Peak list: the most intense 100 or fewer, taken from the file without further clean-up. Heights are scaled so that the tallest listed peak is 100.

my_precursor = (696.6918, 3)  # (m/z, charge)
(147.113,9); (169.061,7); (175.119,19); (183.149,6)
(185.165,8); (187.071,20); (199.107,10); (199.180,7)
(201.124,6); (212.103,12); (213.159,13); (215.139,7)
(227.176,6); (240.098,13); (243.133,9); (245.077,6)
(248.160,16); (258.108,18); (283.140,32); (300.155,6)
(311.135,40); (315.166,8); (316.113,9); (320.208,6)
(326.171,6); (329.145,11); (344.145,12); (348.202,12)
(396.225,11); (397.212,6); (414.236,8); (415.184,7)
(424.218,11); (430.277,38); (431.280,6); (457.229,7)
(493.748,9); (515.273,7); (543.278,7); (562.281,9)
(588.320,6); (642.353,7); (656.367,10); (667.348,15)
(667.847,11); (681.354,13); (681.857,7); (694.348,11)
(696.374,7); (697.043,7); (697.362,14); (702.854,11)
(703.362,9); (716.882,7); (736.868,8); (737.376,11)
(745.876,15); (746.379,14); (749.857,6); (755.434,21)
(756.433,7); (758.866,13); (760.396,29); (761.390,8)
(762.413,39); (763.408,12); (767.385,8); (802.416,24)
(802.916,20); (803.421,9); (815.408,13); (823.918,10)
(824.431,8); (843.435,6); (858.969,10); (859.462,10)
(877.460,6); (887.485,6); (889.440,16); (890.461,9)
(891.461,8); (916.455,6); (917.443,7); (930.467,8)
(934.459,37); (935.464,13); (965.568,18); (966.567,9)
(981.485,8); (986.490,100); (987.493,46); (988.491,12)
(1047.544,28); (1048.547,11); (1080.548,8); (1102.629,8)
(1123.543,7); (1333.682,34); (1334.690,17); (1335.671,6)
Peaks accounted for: none
Possible sequences: no confident match
Neutral mass: 2087.054 Da

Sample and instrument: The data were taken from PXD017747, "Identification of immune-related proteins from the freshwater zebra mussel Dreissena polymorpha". Sample origin: Dreissena polymorpha. Protease for the digest: trypsin. MS/MS acquired on Q Exactive HF.